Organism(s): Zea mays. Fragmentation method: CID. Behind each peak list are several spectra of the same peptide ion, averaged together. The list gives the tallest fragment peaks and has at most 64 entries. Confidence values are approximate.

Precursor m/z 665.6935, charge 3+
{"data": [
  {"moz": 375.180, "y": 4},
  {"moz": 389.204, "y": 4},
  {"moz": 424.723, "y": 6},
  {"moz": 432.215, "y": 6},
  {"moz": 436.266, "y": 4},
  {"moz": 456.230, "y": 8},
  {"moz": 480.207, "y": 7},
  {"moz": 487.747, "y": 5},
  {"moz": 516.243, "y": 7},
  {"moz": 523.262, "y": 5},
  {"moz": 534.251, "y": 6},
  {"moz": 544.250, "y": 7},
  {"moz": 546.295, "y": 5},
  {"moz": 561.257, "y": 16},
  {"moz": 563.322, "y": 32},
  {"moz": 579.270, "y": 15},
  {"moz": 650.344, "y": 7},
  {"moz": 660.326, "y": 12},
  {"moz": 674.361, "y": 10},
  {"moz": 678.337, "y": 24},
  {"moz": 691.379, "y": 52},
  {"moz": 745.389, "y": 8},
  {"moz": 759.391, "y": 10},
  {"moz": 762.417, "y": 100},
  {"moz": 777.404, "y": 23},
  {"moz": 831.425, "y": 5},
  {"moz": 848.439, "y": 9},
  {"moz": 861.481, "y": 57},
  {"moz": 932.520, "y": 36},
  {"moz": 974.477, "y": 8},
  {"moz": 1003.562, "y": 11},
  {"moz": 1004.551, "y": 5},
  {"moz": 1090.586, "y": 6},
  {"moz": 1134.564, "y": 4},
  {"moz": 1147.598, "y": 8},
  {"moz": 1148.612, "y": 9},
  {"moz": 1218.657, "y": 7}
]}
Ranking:
  FGSSTVVVAGSAAVAQQFLR (secure, 99%)
Modified residues: none | Elemental formula: C89H143N25O27 | Calculated monoisotopic mass: 1994.0585 Da | Matched intensity: 86% | Residues the ladder does not order: F1-T5, Q17-R20
Peak identities: 762.417 y(6); 861.481 y(7); 691.379 y(5); 932.520 y(8); 563.322 y(4); 678.337 b(7); 777.404 b(8); 561.257 b(6)-H2O; 579.270 b(6); 660.326 b(7)-H2O; 1003.562 y(9); 759.391 b(8)-H2O; 848.439 b(9); 1148.612 y(11) isotope; 1147.598 y(11); 745.389 y(6)-NH3; 974.477 b(11)-H2O; 650.344 a(7); 480.207 b(5); 1090.586 y(10); 546.295 y(4)-NH3; 1004.551 y(9) isotope; 1134.564 b(13); 375.180 int(SSTV)